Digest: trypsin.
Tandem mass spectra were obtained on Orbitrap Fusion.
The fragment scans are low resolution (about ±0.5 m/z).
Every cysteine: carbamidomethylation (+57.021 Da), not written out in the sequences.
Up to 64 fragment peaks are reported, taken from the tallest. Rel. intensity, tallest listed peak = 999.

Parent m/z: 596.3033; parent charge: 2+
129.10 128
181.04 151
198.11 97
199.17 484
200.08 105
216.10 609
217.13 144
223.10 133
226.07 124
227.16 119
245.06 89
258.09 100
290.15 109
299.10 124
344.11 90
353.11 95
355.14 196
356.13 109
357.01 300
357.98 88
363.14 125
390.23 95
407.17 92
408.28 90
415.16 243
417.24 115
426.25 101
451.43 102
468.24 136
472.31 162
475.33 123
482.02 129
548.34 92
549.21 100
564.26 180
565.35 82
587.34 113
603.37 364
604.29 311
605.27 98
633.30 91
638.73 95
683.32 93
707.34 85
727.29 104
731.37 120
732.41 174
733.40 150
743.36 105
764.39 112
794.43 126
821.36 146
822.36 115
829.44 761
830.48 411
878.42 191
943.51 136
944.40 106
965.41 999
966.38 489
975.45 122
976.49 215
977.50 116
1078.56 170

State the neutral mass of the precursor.
(m/z − 1.00728) × 2 = 1190.592 Da.

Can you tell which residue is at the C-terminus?
Lysine, K.

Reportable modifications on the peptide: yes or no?
None to report.

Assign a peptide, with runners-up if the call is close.
#1 SQFPQELQSK - firm

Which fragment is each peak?
475.33 is y4, 604.29 is y5, 732.41 is y6, 829.44 is y7, 976.49 is y8, 216.10 is b2, 363.14 is b3, 129.10 is y1-18, 198.11 is b2-18, 199.17 is b2-17, 605.27 is y5 13C, 977.50 is y8 13C

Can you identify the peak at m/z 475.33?
The signal at m/z 475.33 corresponds to y4, namely the last 4 residues (LQSK), charge 1+.

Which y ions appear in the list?
y4, y5, y6, y7 and y8.

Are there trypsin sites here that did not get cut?
None.